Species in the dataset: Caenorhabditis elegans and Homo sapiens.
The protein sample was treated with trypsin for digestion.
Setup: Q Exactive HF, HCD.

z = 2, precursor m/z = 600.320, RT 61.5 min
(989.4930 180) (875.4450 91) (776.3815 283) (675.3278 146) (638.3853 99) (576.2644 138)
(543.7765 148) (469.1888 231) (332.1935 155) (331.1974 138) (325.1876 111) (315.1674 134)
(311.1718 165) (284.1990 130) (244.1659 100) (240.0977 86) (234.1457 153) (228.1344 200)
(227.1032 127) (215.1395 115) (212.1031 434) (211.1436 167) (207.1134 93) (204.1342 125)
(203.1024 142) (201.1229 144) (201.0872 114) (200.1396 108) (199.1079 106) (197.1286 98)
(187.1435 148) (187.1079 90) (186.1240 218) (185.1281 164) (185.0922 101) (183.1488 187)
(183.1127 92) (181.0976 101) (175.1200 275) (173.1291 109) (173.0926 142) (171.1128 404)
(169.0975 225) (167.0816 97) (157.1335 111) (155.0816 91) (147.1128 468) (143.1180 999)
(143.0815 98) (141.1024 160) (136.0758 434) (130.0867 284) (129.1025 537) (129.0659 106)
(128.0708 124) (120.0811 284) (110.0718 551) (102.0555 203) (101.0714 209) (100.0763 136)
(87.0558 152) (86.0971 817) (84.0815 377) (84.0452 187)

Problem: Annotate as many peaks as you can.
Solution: y1 +K at 147.1128 | y2 +G at 204.1342 | y3 +Q at 332.1935 | y5 +ED at 576.2644 | y6 +V at 675.3278 | y7 +T at 776.3815 | y8 +V at 875.4450 | y9 +N at 989.4930 | y10 2+ +P at 543.7765 | b2 +LP at 211.1436 | b3 +N at 325.1876 | y1-H2O at 129.1025 | y1-NH3 at 130.0867 | y2-H2O at 186.1240 | y2-NH3 at 187.1079 | y3-NH3 at 315.1674 | a2 at 183.1488 | internal-PNV at 311.1718 | immonium E-H2O at 84.0452 | immonium K-NH3 at 84.0815 | immonium L/I at 86.0971 | immonium N at 87.0558 | immonium Q at 101.0714 | immonium E at 102.0555

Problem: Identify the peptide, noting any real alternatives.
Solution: LPNVTVEDQGK (confidence 99%)